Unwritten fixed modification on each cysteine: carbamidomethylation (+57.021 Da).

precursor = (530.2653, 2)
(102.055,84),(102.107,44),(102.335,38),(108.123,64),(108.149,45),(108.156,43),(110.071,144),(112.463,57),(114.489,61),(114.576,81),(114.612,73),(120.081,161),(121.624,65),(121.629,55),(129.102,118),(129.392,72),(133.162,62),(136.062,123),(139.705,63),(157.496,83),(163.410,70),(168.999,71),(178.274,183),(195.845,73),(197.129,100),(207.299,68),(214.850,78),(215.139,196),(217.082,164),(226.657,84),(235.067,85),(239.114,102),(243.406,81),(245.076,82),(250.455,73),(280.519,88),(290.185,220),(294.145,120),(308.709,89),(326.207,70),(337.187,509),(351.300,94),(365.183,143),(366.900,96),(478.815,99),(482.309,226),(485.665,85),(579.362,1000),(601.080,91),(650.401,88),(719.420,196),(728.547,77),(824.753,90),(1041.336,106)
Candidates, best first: {"EIS(ph)APPPIR": "99%"}
Calculated monoisotopic mass: 1058.5162 Da
Precursor mass error: -0.1 ppm
Explained intensity: 31%
Order not shown by the fragments: E1-S3, P6-R9
Annotation: 102.055 is a(1), 215.139 is a(2), 290.185 is y(5)²⁺, 482.309 is y(4), 579.362 is y(5), 650.401 is y(6), 719.420 is y(7)-H3PO4

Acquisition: The study covers Saccharomyces cerevisiae and Homo sapiens. Sample details: extract: phosphopeptides (Fe(III)-IMAC enrichment). Instrument: Orbitrap Fusion Lumos.